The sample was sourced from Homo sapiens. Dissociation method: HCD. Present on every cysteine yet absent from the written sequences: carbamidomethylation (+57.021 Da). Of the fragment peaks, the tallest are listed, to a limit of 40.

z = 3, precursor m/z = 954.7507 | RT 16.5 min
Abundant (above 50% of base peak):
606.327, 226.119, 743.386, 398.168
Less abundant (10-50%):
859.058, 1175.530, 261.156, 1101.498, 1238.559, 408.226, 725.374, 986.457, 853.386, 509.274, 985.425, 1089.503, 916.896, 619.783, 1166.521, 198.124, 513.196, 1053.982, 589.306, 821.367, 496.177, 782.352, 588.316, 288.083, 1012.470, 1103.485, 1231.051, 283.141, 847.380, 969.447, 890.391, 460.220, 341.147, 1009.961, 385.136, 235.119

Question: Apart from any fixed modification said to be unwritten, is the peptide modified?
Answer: Yes (carbamylation on the N-terminus).

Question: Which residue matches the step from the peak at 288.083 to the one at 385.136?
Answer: Peak-to-peak difference 97.053; matches proline (P), residue mass 97.053.

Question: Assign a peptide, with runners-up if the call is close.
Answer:
- [Carbamyl]-EDPQGDAAQKTDTSHHDQDHPTFNK [99%]

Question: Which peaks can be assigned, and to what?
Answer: internal PQ-CO (198.12), internal PQ (226.12), internal HP (235.12), y2 (261.16), internal PQG (283.14), b2 (288.08), internal DPQ (341.15), b3 (385.14), internal DPQG (398.17), y3 (408.23), internal PTFN (460.22), internal HDQD (496.18), y4 (509.27), b4 (513.20), y5-H2O (588.32), y5-NH3 (589.31), y5 (606.33), y10++ (619.78), y6-H2O (725.37), y6 (743.39), y13++ (782.35), y23+++ (859.06), y15++ (890.39), y8-NH3 (969.45), y17-NH3++ (1009.96), y18++ (1053.98), y19++ (1089.50), y9 (1101.50), b11-H2O (1166.52), y21++ (1175.53), y22-NH3++ (1231.05), y10 (1238.56)